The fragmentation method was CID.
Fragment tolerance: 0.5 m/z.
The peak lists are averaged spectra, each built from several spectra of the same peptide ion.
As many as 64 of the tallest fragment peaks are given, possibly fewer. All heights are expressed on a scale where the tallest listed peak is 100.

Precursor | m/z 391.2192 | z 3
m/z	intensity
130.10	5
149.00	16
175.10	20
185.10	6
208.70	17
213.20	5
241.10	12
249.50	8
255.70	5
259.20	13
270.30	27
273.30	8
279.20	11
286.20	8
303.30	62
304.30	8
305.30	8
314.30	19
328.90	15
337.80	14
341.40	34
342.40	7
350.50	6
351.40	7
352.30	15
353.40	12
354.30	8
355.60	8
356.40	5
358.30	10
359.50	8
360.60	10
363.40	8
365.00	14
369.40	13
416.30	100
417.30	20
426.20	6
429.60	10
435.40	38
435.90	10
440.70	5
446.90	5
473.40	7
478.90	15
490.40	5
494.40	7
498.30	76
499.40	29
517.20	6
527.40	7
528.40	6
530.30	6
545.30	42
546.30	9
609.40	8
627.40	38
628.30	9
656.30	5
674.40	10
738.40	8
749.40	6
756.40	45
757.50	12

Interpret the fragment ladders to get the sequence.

The precursor appears at m/z 391.2192 with charge 3+; its neutral mass is 1170.636 Da.

The y series goes from the C-terminus, and its starting value is water plus a proton (19.018):
y1 175.10: +156.08 = R
y2 303.30: +128.20 = K/Q
y3 416.30: +113.00 = L/I
y4 545.30: +129.00 = E
y5 674.40: +129.10 = E
How far from the last y ion to MH+? 497.24 = a gap, not read here

b ions: N-terminus first, starting mass one proton (1.007):
b2 270.30: +269.29 = possibly L/I + R (order not shown)
b3 369.40: +99.10 = V
b4 498.30: +128.90 = E
b5 627.40: +129.10 = E
b6 756.40: +129.00 = E
Step from the last b ion to MH+ less water: 397.23 = a gap, not read here

Putting the steps together: [269.29]VEEEL(K/Q)R. This is not a full sequence. Any L could be I.

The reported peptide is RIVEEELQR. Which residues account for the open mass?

269.29: RI, 269.185 by calculation
Its calculated mass is 1170.636 Da, and the precursor gives 1170.636.

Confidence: very strong, 99%
Matched peaks: [(175.10, "y1"), (208.70, "y3++"), (270.30, "b2"), (273.30, "y4++"), (286.20, "y2-NH3"), (303.30, "y2"), (314.30, "b5++"), (328.90, "y5-H2O++"), (337.80, "y5++"), (341.40, "a3"), (352.30, "b3-NH3"), (369.40, "b3"), (416.30, "y3"), (417.30, "y3 M+1"), (435.40, "b7++"), (498.30, "b4"), (545.30, "y4"), (546.30, "y4 M+1"), (609.40, "b5-H2O"), (627.40, "b5"), (628.30, "b5 M+1"), (674.40, "y5"), (738.40, "b6-H2O"), (756.40, "b6"), (757.50, "b6 M+1")]